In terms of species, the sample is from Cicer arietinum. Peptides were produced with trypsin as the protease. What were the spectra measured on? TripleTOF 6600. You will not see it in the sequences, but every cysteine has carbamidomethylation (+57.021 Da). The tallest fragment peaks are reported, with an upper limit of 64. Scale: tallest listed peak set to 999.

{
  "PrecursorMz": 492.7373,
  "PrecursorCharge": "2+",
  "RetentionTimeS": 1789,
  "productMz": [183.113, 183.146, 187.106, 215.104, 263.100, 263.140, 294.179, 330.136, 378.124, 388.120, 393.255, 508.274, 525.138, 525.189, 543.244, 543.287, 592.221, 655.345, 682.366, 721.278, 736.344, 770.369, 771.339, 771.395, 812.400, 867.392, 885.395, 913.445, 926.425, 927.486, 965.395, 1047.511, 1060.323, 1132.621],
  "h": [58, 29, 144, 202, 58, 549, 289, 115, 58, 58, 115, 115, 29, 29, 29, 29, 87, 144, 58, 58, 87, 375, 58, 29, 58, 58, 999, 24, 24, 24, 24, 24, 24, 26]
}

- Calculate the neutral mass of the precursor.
  The value is 983.460 Da, the product of (m/z − 1.00728) and 2.

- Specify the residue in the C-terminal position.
  It is lysine (K).

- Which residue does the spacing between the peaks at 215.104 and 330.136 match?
  Delta = 115.032; match: aspartate (D) (residue mass 115.027).

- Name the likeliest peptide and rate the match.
  #1 VDDFDVFK | secure

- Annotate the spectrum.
  m/z 294.179: y2
m/z 393.255: y3
m/z 508.274: y4
m/z 655.345: y5
m/z 770.369: y6
m/z 885.395: y7
m/z 215.104: b2
m/z 330.136: b3
m/z 592.221: b5
m/z 867.392: y7-H2O
m/z 187.106: a2
m/z 263.100: int. DF

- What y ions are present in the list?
  y2, y3, y4, y5, y6 and y7.

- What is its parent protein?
  Pantothenate kinase 2 (LOC101496775, A0A1S2YC16), residues 713 to 720.

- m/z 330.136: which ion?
  m/z 330.136 = b3; the first 3 residues (VDD), charge 1+.

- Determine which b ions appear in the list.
  b2, b3 and b5.